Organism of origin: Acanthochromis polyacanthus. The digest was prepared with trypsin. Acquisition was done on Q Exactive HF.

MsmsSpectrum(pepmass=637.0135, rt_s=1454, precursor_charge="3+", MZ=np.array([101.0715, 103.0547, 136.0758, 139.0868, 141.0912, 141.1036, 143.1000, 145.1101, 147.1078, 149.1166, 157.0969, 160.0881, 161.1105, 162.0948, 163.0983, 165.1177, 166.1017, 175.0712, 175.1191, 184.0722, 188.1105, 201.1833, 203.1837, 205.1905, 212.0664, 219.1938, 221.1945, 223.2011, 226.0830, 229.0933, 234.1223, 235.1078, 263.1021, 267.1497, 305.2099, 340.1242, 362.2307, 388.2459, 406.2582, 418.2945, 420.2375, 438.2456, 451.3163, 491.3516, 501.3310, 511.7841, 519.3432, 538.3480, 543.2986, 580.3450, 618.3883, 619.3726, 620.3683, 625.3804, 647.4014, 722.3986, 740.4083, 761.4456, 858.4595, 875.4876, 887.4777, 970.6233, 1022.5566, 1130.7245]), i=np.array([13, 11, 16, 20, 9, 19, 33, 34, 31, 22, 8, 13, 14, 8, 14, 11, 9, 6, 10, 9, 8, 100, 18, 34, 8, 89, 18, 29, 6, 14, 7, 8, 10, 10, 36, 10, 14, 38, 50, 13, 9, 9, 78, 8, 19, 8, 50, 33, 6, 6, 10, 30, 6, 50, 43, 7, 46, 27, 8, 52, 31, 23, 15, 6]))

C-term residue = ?
K, lysine.

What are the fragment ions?
451.3163 is y(1), 538.3480 is y(2), 625.3804 is y(3), 740.4083 is y(4), 887.4777 is y(5), 406.2582 is b(1), 519.3432 is b(2), 647.4014 is b(3), 761.4456 is b(4), 875.4876 is b(5), 1022.5566 is b(6), 722.3986 is y(4)-H2O, 501.3310 is b(2)-H2O, 858.4595 is b(5)-NH3, 491.3516 is a(2), 101.0715 is immonium Q, 305.2099 is whole tag

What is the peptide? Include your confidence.
* (+304.21)-TIQNNFFDSSK(+304.21) (prob. 99%)